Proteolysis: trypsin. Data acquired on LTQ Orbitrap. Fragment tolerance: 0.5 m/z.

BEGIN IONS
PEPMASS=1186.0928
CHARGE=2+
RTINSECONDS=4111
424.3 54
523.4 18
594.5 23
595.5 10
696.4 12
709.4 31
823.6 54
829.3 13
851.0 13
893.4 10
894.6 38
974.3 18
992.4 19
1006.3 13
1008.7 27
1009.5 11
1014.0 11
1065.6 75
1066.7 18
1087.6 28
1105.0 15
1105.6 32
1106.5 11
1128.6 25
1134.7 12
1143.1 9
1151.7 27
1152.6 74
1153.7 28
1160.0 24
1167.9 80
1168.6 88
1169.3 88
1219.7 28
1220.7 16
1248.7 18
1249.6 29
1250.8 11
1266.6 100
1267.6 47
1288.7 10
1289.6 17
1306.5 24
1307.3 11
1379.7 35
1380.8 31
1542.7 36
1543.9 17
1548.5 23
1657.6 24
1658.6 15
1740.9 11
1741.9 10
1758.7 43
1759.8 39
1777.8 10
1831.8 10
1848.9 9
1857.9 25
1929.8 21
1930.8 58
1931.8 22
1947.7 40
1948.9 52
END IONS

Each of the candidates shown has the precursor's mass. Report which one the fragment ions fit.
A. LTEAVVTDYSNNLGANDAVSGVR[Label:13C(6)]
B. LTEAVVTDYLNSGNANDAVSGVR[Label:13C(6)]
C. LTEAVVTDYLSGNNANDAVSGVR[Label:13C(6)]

Pick B, LTEAVVTDYLNSGNANDAVSGVR[Label:13C(6)]. b and y ions matched to peaks: 18 for A, 24 for B and 21 for C.

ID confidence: 99%
Annotation:
- y(4), 424.3
- y(5), 523.4
- y(6), 594.5
- y(7), 709.4
- y(8), 823.6
- y(9), 894.6
- y(10), 1008.7
- y(11), 1065.6
- y(12), 1152.6
- y(13), 1266.6
- y(14), 1379.7
- y(15), 1542.7
- y(16), 1657.6
- y(17), 1758.7
- y(18), 1857.9
- b(9), 992.4
- b(10), 1105.6
- b(11), 1219.7
- b(12), 1306.5
- b(15), 1548.5
- b(17), 1777.8
- b(18), 1848.9
- b(19), 1947.7
- y(12)-H2O, 1134.7
- y(13)-NH3, 1249.6
- b(7)-H2O, 696.4
- b(9)-H2O, 974.3
- b(10)-H2O, 1087.6
- b(12)-H2O, 1288.7
- b(12)-NH3, 1289.6
- b(18)-NH3, 1831.8
- b(19)-H2O, 1929.8
- b(8) or y(16)^2, 829.3
- y(6) iso1, 595.5
- y(10) iso1, 1009.5
- y(11) iso1, 1066.7
- b(10) iso1, 1106.5
- y(12) iso1, 1153.7
- b(11) iso1, 1220.7
- y(13) iso1, 1267.6
- y(14) iso1, 1380.8
- y(15) iso1, 1543.9
- y(16) iso1, 1658.6
- y(17) iso1, 1759.8
- b(19) iso1, 1948.9